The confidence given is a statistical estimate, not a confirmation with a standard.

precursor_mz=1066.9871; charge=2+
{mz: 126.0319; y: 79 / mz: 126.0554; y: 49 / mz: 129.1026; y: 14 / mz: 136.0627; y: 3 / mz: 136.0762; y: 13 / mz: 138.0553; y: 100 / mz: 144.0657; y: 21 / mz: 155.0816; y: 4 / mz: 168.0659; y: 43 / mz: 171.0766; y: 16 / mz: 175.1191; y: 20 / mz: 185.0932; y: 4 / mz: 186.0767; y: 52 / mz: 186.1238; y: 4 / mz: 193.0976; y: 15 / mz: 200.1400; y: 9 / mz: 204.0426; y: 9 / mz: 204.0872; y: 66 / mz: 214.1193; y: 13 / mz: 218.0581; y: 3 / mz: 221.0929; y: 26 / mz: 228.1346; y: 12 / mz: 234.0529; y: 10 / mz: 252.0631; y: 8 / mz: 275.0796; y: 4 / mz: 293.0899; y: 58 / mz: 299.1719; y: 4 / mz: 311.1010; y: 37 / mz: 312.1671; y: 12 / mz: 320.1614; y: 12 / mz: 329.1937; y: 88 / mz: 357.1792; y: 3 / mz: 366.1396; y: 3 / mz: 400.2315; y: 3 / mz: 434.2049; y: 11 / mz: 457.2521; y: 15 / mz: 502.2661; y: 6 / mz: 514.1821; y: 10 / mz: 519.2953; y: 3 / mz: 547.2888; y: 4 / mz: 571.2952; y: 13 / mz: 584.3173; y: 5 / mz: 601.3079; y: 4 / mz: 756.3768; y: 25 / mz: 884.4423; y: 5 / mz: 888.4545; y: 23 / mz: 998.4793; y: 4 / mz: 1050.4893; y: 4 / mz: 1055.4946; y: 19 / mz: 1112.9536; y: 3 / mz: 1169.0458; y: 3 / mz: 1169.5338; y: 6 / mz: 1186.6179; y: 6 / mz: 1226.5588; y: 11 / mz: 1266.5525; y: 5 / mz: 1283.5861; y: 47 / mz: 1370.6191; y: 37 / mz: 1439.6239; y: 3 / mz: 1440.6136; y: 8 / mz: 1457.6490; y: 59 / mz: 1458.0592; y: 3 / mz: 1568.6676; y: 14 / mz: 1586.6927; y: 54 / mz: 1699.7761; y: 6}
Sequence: GYVNIESSGGNGNQGQNGAPGR
Certainty: 99%
Modified residues: none | Monoisotopic mass: 2131.9631 Da | Mass error: -1.6 ppm | Bond coverage: 18 of 21 | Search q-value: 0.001 | Protein: F5/8 type C domain-containing protein (A0A913YTU1) | Residues: 1184-1205 | Species: Exaiptasia diaphana | Precursor neutral mass: 2131.960 Da
Annotated peaks:
m/z 136.0762: imm(Y)
m/z 155.0816: internal PG
m/z 175.1191: y1
m/z 186.1238: internal VN-CO
m/z 193.0976: a2
m/z 200.1400: internal NI-CO
m/z 214.1193: internal VN
m/z 221.0929: b2
m/z 228.1346: internal NI
m/z 312.1671: y3-NH3
m/z 320.1614: b3
m/z 329.1937: y3
m/z 357.1792: internal NIE
m/z 400.2315: y4
m/z 434.2049: b4
m/z 457.2521: y5
m/z 519.2953: a5
m/z 547.2888: b5
m/z 571.2952: y6
m/z 756.3768: y8
m/z 884.4423: y9
m/z 998.4793: y10
m/z 1055.4946: y11
m/z 1169.5338: y12
m/z 1226.5588: y13
m/z 1266.5525: y14-NH3
m/z 1283.5861: y14
m/z 1370.6191: y15
m/z 1440.6136: y16-NH3
m/z 1457.6490: y16
m/z 1586.6927: y17
m/z 1699.7761: y18

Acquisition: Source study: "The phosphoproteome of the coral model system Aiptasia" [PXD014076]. Species sampled: Exaiptasia diaphana. For digestion, trypsin was used. Fragments with a clear isotope pattern were recalculated as singly charged ions.